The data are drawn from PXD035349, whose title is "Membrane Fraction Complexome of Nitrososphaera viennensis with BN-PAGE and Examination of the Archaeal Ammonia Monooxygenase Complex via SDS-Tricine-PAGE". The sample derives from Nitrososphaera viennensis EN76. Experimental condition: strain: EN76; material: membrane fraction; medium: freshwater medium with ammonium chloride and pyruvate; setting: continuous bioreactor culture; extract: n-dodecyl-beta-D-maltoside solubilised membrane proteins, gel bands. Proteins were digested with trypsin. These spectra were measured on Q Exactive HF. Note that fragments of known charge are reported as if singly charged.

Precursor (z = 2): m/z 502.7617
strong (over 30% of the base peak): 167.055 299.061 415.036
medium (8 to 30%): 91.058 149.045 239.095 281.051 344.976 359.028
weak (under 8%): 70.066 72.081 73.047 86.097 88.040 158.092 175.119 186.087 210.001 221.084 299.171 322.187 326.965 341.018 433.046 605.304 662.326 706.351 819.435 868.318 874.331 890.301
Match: NAITPADFR
Chance of being right: 0.90
Mods: none
Theoretical neutral mass: 1003.5087 Da
Precursor error: +0.2 ppm
Bonds covered: 5 of 8
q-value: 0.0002
Precursor neutral mass: 1003.509 Da
Residues whose order the peaks leave open: N1-A2, P5-D7
Interpreted peaks: y1 +R (175.119); y2 +F (322.187); y5 +PAD (605.304); y6 +T (706.351); y7 +I (819.435); b2 +NA (186.087); b3 +I (299.171); a2 (158.092); imm P (70.066); imm L/I (86.097); imm D (88.040)